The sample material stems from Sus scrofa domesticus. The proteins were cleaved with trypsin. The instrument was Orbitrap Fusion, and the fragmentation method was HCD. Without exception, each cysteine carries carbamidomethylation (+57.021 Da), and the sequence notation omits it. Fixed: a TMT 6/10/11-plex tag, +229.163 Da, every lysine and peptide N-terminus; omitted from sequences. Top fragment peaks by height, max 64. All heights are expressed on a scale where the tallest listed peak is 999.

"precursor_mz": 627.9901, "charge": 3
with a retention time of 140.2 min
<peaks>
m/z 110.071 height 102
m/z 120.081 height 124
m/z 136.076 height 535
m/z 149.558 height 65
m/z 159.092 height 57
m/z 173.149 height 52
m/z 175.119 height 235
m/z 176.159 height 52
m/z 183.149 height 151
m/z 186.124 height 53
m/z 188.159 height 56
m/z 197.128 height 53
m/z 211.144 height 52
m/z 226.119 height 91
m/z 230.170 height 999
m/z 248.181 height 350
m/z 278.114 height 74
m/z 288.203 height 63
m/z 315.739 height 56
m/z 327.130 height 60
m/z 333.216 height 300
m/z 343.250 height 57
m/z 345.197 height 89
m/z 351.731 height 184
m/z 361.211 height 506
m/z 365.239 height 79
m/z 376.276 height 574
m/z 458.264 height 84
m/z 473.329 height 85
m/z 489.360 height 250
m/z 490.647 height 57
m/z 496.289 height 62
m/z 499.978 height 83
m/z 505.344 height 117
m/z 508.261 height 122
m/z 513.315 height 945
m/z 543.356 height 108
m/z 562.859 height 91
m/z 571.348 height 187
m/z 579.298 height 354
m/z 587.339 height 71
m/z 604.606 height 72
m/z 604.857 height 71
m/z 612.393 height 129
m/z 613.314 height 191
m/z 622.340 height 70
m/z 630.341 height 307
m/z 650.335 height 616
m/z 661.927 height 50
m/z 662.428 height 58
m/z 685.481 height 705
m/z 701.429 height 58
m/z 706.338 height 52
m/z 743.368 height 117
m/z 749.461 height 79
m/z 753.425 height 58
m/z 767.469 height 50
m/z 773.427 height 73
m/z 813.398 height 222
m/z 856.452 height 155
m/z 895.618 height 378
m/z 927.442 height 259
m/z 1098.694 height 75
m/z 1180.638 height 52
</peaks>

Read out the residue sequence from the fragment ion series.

With m/z 627.9901 and charge 3+, the precursor has a neutral mass of 1880.948 Da.

y ladder from the C-terminus, baseline water + proton = 19.018:
y1 175.119: +156.101 = R
y2 288.203: +113.084 = L/I
y4 513.315: +225.112 = a gap that may be P + Q (this step gives no order)
y6 743.368: +230.053 = tentatively D + D
y7 856.452: +113.084 = L/I
What remains between the final y ion and the whole peptide (MH+)? 1025.50 = a stretch that the mass alone does not identify

b series, N-terminal end first, starting from the mass of a proton (1.007):
b1 345.197: +344.190 = D with the terminal +229.16
b2 508.261: +163.064 = Y
b3 579.298: +71.037 = A
b4 650.335: +71.037 = A
b5 813.398: +163.063 = Y
b6 927.442: +114.044 = N

Across the two ladders, b 927.442 to the complement of y 856.452: 99.07 = V

Together the steps give DYAAYNVL[230.053][225.112]LR, with each open stretch written as its mass. L = Leu or Ile.

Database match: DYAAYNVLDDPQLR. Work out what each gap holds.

The gap of 230.053 is DD, calculated 230.054.
The gap of 225.112 is PQ, calculated 225.111.
Whole peptide: calculated 1880.947 Da, measured 1880.948.

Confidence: secure, 99%
Fragment ions: 175.119 (y1) | 288.203 (y2) | 513.315 (y4) | 743.368 (y6) | 856.452 (y7) | 345.197 (b1) | 508.261 (b2) | 579.298 (b3) | 650.335 (b4) | 813.398 (b5) | 927.442 (b6) | 496.289 (y4-NH3) | 622.340 (a4) | 136.076 (immonium Y) | 230.170 (tag ion)
Another precursor seems to contribute: MPIPVIK (2+, m/z 628.41): 376.276 (y1) | 458.264 (b2) | 489.360 (y2) | 571.348 (b3) | 685.481 (y4) | 767.469 (b5) | 895.618 (y6)